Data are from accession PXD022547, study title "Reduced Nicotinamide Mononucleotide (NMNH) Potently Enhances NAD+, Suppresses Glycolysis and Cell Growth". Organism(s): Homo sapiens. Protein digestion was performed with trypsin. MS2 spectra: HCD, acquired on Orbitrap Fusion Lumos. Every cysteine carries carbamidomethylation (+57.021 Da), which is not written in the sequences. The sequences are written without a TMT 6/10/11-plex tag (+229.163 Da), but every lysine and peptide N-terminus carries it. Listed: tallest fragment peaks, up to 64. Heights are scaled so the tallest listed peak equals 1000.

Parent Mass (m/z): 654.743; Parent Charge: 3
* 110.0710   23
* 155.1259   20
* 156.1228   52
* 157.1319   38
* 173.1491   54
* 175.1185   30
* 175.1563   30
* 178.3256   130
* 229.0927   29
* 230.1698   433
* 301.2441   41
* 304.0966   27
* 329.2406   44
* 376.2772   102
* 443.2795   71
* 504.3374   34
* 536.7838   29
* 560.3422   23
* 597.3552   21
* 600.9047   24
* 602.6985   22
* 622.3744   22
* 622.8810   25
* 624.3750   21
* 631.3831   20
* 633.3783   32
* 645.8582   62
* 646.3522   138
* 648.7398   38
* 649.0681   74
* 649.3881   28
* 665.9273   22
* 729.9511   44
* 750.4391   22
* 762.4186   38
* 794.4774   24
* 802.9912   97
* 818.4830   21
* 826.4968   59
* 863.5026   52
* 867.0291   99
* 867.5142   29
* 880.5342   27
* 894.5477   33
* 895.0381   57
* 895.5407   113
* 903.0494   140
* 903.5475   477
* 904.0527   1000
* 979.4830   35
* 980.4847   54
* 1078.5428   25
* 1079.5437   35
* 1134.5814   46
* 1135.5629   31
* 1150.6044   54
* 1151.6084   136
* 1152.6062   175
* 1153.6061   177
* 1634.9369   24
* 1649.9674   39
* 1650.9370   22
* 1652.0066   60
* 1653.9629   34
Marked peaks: whole tag 230.1698 | y1 376.2772 | y2 504.3374 | y5 2+ 560.3422 | b4 2+ 600.9047 | y6 2+ 624.3750 | y3 633.3783 | prec-H2O 3+ 648.7398 | prec-NH3 3+ 649.0681 | b6 2+ 729.9511 | y4 762.4186 | y7-NH3 2+ 794.4774 | y7 2+ 802.9912
Match: QKQKEEQK (probable)
Modifications: only the fixed ones; Calculated mass: 1961.2081 Da; Matched intensity: 20%; Precursor neutral mass: 1961.207 Da; Residues the ladder does not order: none